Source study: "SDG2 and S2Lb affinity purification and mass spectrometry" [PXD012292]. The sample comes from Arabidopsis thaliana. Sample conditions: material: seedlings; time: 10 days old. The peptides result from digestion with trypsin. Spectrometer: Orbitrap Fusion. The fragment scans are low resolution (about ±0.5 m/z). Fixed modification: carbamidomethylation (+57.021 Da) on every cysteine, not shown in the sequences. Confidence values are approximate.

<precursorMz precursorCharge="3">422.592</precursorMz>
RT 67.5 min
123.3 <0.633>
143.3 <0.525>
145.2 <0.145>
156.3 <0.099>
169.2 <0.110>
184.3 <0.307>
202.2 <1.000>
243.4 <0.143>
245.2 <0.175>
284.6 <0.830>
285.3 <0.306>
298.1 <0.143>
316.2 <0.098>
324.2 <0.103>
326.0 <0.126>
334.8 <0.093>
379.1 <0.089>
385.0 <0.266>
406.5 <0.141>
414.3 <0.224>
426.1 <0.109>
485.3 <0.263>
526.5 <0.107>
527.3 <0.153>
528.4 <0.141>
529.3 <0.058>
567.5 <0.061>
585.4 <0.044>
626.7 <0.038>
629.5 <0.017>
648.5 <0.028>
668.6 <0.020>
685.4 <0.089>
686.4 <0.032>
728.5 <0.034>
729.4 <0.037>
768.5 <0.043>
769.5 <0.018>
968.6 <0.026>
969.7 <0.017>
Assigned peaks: 184.3 is b3++
Best hit: IPRMRNLLPR - strong, 85% or something else - very weak, 15%
Share of listed intensity explained: 4%
Cleavages seen: 1 of 9
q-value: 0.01
Protein's organism: Arabidopsis thaliana
Neutral mass: 1264.754 Da
Residues the ladder does not order: I1-R3, M4-R10